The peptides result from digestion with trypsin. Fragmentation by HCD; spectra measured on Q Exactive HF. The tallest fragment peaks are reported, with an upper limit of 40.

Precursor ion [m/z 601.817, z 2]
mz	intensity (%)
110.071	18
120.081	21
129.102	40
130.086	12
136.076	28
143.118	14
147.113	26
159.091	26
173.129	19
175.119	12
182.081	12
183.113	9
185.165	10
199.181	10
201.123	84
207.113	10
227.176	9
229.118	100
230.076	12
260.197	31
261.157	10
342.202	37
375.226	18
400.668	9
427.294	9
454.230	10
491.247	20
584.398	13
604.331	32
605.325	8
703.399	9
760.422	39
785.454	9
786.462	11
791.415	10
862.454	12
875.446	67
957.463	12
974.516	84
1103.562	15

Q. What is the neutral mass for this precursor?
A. Neutral mass: 1201.619 Da; formula: (m/z − 1.00728) × 2.

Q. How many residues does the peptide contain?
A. 12 residues in total.

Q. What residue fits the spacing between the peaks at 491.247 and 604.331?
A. gap=113.084; residue=leucine or isoleucine (L/I); residue mass=113.084

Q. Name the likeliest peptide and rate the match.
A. VEVDGVLSAGEK
Estimated confidence: very high

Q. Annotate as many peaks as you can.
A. y1-H2O (129.102) | y1-NH3 (130.086) | y1 (147.113) | a2 (201.123) | b2 (229.118) | y5 (491.247) | y6 (604.331) | y7 (703.399) | y8 (760.422) | y9 (875.446) | y10 (974.516) | y11 (1103.562)

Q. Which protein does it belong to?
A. RRM domain-containing protein (F2P81_003065, A0A6A4TBS2), residues 851 to 862 (shared; other genes: 1).

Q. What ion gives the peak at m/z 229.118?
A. m/z 229.118 corresponds to b2, i.e. the first 2 residues (VE), charge 1+.

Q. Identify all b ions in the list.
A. b2.